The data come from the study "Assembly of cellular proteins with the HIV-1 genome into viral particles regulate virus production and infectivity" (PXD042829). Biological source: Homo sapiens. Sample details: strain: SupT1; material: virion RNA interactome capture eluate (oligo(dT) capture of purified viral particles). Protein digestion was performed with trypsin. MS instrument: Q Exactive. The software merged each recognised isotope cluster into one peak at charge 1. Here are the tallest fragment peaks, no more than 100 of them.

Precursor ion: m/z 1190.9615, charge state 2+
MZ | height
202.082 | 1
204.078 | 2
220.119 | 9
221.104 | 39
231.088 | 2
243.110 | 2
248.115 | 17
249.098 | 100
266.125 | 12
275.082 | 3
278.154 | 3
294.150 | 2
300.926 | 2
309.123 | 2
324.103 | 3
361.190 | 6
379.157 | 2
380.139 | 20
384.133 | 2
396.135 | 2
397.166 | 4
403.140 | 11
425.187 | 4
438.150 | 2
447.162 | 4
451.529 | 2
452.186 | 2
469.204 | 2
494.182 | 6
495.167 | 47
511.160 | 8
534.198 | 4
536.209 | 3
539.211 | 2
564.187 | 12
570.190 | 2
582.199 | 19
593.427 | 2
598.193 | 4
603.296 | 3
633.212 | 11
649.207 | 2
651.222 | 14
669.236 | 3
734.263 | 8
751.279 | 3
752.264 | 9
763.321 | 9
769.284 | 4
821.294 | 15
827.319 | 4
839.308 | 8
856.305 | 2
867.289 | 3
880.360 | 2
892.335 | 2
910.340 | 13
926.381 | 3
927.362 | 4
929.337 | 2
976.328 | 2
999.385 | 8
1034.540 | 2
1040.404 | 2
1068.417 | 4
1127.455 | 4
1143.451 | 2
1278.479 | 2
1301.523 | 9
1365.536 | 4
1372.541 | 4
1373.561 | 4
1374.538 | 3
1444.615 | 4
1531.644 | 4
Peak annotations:
| m/z | ion |
|---|---|
| 278.154 | y2 +MK |
| 425.187 | y3 +M(ox) |
| 827.319 | y6 +C(cam)NQ |
| 1278.479 | y10 |
| 1365.536 | y11 +S |
| 266.125 | b2 +QH |
| 397.166 | b3 +M |
| 361.190 | y3-64 |
| 603.296 | y5-64 |
| 763.321 | y6-64 |
| 1127.455 | y9-64 |
| 1301.523 | y11-64 |
| 926.381 | y17-18^2+ |
| 248.115 | b2-18 |
| 249.098 | b2-17 |
| 379.157 | b3-18 |
| 380.139 | b3-17 |
| 494.182 | b4-18 |
| 495.167 | b4-17 |
| 582.199 | b5-17 |
| 669.236 | b6-17 |
| 769.284 | b7-18 |
| 927.362 | b9-18 |
| 999.385 | b10-17 |
| 1373.561 | b14-18 |
| 1374.538 | b14-17 |
| 202.082 | int(SN) |
| 243.110 | int(NQ) |
| 275.082 | int(C(cam)N) |
| 324.103 | int(YC(cam)) |
| 384.133 | int(HMD) |
| 403.140 | int(C(cam)NQ) |
Best match: QHMDSSTSAASSSNYC(cam)NQM(ox)MK
Certainty: tentative
Runners-up: QHMDSSTSAASSSNYC(cam)NQMM(ox)K (doubtful)
The doubt is over which residue is modified.
Source protein: Ribonuclease pancreatic (RNASE1, P61823); Protein positions: 37-57; Species: Bos taurus; Neutral mass: 2379.908 Da